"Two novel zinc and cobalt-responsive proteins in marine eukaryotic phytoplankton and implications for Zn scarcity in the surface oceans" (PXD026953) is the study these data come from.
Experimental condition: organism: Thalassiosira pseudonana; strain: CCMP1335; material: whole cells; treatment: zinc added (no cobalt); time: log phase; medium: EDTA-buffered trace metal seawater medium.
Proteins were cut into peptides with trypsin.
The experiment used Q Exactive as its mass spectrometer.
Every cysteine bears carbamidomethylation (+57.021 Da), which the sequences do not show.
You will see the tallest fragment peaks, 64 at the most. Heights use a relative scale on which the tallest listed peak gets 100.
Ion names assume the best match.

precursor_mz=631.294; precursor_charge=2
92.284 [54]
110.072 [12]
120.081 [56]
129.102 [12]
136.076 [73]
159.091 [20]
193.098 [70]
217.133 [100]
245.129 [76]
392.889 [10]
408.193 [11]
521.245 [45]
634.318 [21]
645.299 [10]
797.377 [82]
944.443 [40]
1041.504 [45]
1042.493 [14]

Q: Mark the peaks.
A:
- internal PF-CO, 217.133
- y_5, 797.377
- internal PF, 245.129
- Imm-Y, 136.076
- a_2, 193.098
- Imm-F, 120.081
- y_7^2, 521.245
- y_7, 1041.504
- y_6, 944.443
- y_4, 634.318
- Imm-W, 159.091
- internal YPF, 408.193

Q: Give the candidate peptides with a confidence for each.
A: GYPFYLWCR [99%]

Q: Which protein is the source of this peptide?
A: Chitin-binding type-3 domain-containing protein (THAPSDRAFT_bd1880, B8LEM7, Thalassiosira pseudonana), residues 557 to 565; number of other genes with the same peptide: 1.

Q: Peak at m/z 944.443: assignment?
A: The ion y_6 gives the peak at m/z 944.443; it corresponds to the last 6 residues (FYLWCR), charge 1+.

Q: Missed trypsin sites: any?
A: None were missed.

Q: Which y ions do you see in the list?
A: y4, y5, y6 and y7.